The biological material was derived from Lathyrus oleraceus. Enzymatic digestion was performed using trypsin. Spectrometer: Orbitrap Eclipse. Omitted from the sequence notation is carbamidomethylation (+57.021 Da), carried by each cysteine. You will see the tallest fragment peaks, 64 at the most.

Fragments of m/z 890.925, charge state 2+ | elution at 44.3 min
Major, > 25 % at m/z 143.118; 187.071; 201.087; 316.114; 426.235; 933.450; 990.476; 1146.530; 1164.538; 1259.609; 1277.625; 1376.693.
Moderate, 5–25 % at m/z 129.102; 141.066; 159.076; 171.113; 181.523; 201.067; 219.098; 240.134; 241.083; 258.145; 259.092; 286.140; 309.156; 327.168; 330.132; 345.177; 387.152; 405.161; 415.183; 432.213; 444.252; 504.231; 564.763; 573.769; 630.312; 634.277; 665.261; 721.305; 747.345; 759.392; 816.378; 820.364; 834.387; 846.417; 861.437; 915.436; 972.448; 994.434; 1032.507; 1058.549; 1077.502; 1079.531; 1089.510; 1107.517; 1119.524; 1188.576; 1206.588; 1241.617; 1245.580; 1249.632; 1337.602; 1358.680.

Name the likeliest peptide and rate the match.
AVSSVSSKDESSLVGEEA (near certain, 99%)

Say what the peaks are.
a2 at 143.118, int GE-CO at 159.076, b2 at 171.113, int GE at 187.071, y2-H2O at 201.087, y2 at 219.098, b3-H2O at 240.134, int EE-H2O at 241.083, b3 at 258.145, int EE at 259.092, int VGE at 286.140, int GEE at 316.114, b4-H2O at 327.168, y3-H2O at 330.132, b4 at 345.177, y4-H2O at 387.152, y4 at 405.161, int VGEE at 415.183, b5-H2O at 426.235, y5 at 504.231, b12-H2O++ at 573.769, b13-H2O++ at 630.312, b9 at 861.437, b10 at 990.476, b11 at 1077.502, b12-H2O at 1146.530, b12 at 1164.538, a13 at 1249.632, b13-H2O at 1259.609, b13 at 1277.625, y13 at 1337.602, b14-H2O at 1358.680, b14 at 1376.693

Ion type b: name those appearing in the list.
b2, b3, b4, b9, b10, b11, b12, b13 and b14.